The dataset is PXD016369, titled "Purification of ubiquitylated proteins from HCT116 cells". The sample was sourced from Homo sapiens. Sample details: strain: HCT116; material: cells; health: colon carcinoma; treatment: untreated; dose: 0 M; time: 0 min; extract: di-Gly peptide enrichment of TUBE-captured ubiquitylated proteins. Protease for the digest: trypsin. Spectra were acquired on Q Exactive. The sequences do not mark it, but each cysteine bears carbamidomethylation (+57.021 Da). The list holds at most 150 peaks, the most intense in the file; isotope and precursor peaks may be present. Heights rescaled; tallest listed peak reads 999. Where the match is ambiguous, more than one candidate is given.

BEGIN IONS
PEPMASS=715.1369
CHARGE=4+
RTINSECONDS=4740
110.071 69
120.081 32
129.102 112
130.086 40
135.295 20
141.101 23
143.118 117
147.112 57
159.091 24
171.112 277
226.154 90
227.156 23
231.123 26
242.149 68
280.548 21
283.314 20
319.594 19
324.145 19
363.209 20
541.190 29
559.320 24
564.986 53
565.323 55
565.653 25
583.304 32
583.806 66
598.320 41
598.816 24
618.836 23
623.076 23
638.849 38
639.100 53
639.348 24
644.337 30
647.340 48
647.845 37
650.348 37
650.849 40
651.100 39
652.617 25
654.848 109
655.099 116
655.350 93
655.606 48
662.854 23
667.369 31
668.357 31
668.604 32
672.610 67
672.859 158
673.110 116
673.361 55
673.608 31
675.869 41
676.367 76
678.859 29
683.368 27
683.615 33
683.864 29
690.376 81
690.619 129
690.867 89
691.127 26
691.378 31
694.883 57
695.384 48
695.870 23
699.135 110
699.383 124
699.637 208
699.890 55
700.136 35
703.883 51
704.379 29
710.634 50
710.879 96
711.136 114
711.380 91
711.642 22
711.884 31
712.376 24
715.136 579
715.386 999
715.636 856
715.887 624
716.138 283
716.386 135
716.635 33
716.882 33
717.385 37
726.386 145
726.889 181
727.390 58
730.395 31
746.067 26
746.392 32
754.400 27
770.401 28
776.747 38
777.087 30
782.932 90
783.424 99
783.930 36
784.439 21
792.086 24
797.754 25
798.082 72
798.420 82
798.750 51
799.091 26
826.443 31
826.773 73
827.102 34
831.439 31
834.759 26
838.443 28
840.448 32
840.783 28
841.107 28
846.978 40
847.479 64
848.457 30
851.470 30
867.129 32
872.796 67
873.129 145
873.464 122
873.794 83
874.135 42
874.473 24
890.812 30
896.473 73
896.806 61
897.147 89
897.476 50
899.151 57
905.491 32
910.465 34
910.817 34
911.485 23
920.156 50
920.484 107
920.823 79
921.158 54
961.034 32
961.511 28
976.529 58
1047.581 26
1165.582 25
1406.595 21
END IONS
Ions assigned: 147.11 y1, 976.53 y9, 1047.58 y10, 675.87 y13^2+, 726.39 y14^2+, 782.93 y15^2+, 846.98 y16^2+, 564.99 y16^3+, 961.03 y18^2+, 797.75 y21^3+, 840.45 y22^3+, 872.80 y23^3+, 654.85 y23^4+, 896.47 y24^3+, 672.61 y24^4+, 920.16 y25^3+, 171.11 b2, 242.15 b3, 1165.58 b10, 583.30 b10^2+, 647.34 b11^2+, 703.88 b12^2+, 754.40 b13^2+, 826.44 b23^3+, 129.10 y1-18, 130.09 y1-17, 638.85 y12-17^2+, 694.88 b12-18^2+, 143.12 a2, 699.14 precursor-64^4+, 710.63 precursor-18^4+, 710.88 precursor-17^4+, 715.14 precursor^4+, 110.07 Imm-H, 120.08 Imm-F, 159.09 Imm-W, 565.32 y16^3+ isotope, 565.65 y16^3+ 2nd isotope, 639.35 y12-17^2+ isotope, 647.85 b11^2+ isotope, 655.10 y23^4+ isotope, 655.35 y23^4+ 2nd isotope, 655.61 y23^4+ 3rd isotope, 672.86 y24^4+ isotope, 673.11 y24^4+ 2nd isotope, 673.36 y24^4+ 3rd isotope, 695.38 b12-18^2+ isotope, 699.38 precursor-64^4+ isotope, 699.64 precursor-64^4+ 2nd isotope, 699.89 precursor-64^4+ 3rd isotope, 704.38 b12^2+ isotope, 715.39 precursor^4+ isotope, 715.64 precursor^4+ 2nd isotope, 715.89 precursor^4+ 3rd isotope, 726.89 y14^2+ isotope, 727.39 y14^2+ 2nd isotope, 826.77 b23^3+ isotope, 827.10 b23^3+ 2nd isotope, 840.78 y22^3+ isotope, 847.48 y16^2+ isotope, 873.13 y23^3+ isotope, 873.46 y23^3+ 2nd isotope, 873.79 y23^3+ 3rd isotope, 896.81 y24^3+ isotope, 897.15 y24^3+ 2nd isotope, 897.48 y24^3+ 3rd isotope, 920.48 y25^3+ isotope, 920.82 y25^3+ 2nd isotope, 921.16 y25^3+ 3rd isotope
Candidates, best first: {"VAAPKHWM(ox)LDKLTGVFAPRPSTGPHK": "98%"}
Elemental formula: C131H205N37O33S | Monoisotopic mass: 2856.5221 Da | Precursor error: -1.3 ppm | Matched intensity: 69% | Bond coverage: 14 of 25 | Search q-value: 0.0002